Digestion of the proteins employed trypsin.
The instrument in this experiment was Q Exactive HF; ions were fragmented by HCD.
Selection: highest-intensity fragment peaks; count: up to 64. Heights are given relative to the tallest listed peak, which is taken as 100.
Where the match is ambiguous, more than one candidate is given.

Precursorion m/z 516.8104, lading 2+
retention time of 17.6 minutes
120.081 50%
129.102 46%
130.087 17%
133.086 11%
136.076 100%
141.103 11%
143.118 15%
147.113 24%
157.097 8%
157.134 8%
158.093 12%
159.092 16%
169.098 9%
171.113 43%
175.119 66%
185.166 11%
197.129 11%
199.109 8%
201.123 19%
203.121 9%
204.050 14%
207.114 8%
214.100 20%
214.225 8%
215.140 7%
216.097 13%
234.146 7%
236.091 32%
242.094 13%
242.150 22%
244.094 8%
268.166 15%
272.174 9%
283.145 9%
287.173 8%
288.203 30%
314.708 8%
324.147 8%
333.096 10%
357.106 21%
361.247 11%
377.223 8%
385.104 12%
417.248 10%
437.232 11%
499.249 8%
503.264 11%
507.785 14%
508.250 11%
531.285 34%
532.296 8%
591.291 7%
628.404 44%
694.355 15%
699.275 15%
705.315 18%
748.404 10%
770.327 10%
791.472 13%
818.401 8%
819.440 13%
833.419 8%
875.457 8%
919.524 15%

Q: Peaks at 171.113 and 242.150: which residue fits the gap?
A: The gap is 71.037, which matches alanine (A), residue mass 71.037.

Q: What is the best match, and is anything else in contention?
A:
  LGAYPAVLTK | confident, 99%

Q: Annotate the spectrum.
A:
- 129.102: y1-18
- 130.087: y1-17
- 136.076: Y immonium
- 143.118: a2
- 147.113: y1
- 171.113: b2
- 242.150: b3
- 268.166: PAV internal
- 314.708: y6^2+
- 361.247: y3
- 628.404: y6
- 791.472: y7
- 919.524: y9

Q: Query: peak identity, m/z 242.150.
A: m/z 242.150 is labelled b3, which refers to the first 3 residues (LGA), charge 1+.

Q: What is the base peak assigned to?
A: Ion Y immonium is the peak at m/z 136.076: the immonium ion of tyrosine.

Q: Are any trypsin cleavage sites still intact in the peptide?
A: No missed cleavages.